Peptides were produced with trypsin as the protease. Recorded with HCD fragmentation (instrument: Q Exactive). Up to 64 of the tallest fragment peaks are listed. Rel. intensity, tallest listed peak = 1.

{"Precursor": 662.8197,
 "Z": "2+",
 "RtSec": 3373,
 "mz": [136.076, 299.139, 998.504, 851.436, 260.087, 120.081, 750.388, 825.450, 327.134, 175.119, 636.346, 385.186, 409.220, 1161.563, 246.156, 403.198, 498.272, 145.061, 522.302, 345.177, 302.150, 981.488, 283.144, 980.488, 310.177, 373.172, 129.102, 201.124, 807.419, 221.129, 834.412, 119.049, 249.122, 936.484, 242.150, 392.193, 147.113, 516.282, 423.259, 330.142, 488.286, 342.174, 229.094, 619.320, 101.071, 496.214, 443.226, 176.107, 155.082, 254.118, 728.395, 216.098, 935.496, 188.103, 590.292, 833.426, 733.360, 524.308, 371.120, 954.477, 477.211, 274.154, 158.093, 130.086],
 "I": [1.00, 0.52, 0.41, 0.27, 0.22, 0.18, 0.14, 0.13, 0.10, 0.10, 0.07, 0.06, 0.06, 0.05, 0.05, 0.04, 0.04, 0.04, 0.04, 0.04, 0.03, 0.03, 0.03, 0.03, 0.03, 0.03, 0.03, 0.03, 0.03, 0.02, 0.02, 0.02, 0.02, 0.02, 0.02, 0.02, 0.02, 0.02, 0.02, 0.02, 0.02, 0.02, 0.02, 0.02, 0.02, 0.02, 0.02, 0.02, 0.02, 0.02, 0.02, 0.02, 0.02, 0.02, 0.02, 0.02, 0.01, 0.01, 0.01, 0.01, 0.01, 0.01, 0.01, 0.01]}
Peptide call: YYFTNNLYAR
Estimated confidence: 99%
Theoretical neutral mass: 1323.6248 Da | Mass error: +0.0 ppm | Bonds covered: 9 of 9 | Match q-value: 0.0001 | Precursor neutral mass: 1323.625 Da | Order taken from the database: none
Peak assignments: y1+ = 175.119 | y2+ = 246.156 | y3+ = 409.220 | y4+ = 522.302 | y5+ = 636.346 | y6+ = 750.388 | y7+ = 851.436 | y8+ = 998.504 | y9+ = 1161.563 | b2+ = 327.134 | y1-NH3+ = 158.093 | y3-NH3+ = 392.193 | y5-NH3+ = 619.320 | y6-NH3+ = 733.360 | y7-H2O+ = 833.426 | y7-NH3+ = 834.412 | y8-H2O+ = 980.488 | a2+ = 299.139 | internal TN-CO = 188.103 | internal TN = 216.098 | internal FT-CO = 221.129 | internal NN = 229.094 | internal FT = 249.122 | internal TNN = 330.142 | internal NNL = 342.174 | internal TNNL = 443.226 | internal FTNN = 477.211 | imm F = 120.081 | imm Y = 136.076 | y8-H2O+ iso1 = 981.488